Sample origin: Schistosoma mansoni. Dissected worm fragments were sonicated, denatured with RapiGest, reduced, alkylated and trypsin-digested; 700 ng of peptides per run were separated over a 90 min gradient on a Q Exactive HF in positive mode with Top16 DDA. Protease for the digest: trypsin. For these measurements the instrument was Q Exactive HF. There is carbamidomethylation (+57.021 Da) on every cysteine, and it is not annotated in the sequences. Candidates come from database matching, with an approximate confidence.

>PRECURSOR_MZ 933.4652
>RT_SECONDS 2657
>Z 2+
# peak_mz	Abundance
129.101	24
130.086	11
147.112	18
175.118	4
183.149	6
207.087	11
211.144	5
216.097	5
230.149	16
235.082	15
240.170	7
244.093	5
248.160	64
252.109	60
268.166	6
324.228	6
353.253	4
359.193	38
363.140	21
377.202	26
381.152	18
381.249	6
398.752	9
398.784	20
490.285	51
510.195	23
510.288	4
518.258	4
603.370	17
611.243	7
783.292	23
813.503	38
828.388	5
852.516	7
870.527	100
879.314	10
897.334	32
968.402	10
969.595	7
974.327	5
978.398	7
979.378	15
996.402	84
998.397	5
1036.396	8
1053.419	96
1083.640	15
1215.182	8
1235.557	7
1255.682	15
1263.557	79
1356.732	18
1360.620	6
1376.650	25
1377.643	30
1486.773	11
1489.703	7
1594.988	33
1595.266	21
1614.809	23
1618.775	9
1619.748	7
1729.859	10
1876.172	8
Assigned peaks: 147.112 -> y1+, 248.160 -> y2+, 377.202 -> y3+, 490.285 -> y4+, 603.370 -> y5+, 813.503 -> y7+, 870.527 -> y8+, 969.595 -> y9+, 1083.640 -> y10+, 1255.682 -> y12+, 1356.732 -> y13+, 1614.809 -> y15+, 252.109 -> b2+, 381.152 -> b3+, 510.195 -> b4+, 611.243 -> b5+, 783.292 -> b7+, 897.334 -> b8+, 996.402 -> b9+, 1053.419 -> b10+, 1263.557 -> b12+, 1376.650 -> b13+, 1618.775 -> b15+, 129.101 -> y1-H2O+, 130.086 -> y1-NH3+, 230.149 -> y2-H2O+, 359.193 -> y3-H2O+, 852.516 -> y8-H2O+, 235.082 -> b2-NH3+, 363.140 -> b3-H2O+, 879.314 -> b8-H2O+, 978.398 -> b9-H2O+, 979.378 -> b9-NH3+, 1036.396 -> b10-NH3+, 968.402 -> a9+, 1235.557 -> a12+, 183.149 -> PL-CO internal, 211.144 -> PL internal, 216.097 -> NE-CO internal, 244.093 -> NE internal, 268.166 -> GPL internal, 324.228 -> PLI internal, 381.249 -> GPLI internal, 1377.643 -> b13+ iso1
Call: HNEETGDNVGPLIIETK, high, 99%
Modified residues: none
Formula: C79H128N22O30
Monoisotopic mass: 1864.9167 Da
Share of listed intensity explained: 85%
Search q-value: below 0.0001
Protein: CDGSH iron-sulfur domain-containing protein 2 homologue (Q15ES6)
Species: Schistosoma mansoni
Observed mass: 1864.916 Da